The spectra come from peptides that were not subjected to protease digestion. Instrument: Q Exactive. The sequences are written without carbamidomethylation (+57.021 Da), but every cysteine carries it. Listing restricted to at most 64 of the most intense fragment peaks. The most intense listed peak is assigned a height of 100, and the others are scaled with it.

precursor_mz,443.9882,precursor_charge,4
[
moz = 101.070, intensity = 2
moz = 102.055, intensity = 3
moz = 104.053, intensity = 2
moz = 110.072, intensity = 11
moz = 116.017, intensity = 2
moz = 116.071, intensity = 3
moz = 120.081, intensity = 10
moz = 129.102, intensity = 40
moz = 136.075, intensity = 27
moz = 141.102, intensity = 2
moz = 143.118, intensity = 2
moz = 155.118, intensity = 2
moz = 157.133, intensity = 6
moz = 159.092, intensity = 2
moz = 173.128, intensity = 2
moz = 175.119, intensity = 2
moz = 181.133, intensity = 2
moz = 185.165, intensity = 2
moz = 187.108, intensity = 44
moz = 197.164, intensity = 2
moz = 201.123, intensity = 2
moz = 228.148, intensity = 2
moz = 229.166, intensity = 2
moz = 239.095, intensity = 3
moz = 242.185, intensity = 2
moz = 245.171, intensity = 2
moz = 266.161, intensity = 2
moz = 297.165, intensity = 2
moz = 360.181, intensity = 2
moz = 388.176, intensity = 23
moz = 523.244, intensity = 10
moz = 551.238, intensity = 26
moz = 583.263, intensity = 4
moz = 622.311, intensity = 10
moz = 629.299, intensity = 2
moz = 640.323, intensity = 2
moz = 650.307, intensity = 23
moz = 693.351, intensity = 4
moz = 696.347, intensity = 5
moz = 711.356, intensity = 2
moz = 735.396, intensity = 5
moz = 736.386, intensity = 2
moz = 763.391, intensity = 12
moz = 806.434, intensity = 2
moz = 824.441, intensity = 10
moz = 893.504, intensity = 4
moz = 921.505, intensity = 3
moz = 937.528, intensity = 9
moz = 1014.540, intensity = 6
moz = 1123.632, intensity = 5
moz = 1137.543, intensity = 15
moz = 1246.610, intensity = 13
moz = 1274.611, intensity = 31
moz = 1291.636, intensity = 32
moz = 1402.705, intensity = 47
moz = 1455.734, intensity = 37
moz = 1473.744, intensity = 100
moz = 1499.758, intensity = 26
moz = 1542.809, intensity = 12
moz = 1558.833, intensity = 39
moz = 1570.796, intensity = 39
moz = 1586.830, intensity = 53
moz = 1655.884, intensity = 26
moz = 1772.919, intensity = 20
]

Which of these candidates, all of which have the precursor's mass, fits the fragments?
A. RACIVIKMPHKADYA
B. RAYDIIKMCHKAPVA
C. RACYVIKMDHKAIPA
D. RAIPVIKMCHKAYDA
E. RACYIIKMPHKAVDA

RACYVIKMDHKAIPA, candidate C. Totals of matched b and y ions: 2 for A, 1 for B, 12 for C, 1 for D and 4 for E.

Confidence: 99%
Peak annotations:
m/z 104.053: immonium M
m/z 110.072: immonium H
m/z 136.075: immonium Y
m/z 187.108: y2
m/z 228.148: b2
m/z 242.185: internal IK
m/z 266.161: internal HK
m/z 360.181: a3
m/z 388.176: b3
m/z 523.244: a4
m/z 551.238: b4
m/z 622.311: a5
m/z 629.299: b10-17^2+
m/z 650.307: b5
m/z 735.396: a6
m/z 763.391: b6
m/z 1123.632: y10
m/z 1137.543: b9
m/z 1246.610: a10
m/z 1274.611: b10
m/z 1402.705: b11
m/z 1455.734: b12-18
m/z 1473.744: b12
m/z 1558.833: a13
m/z 1586.830: b13
m/z 1772.919: parent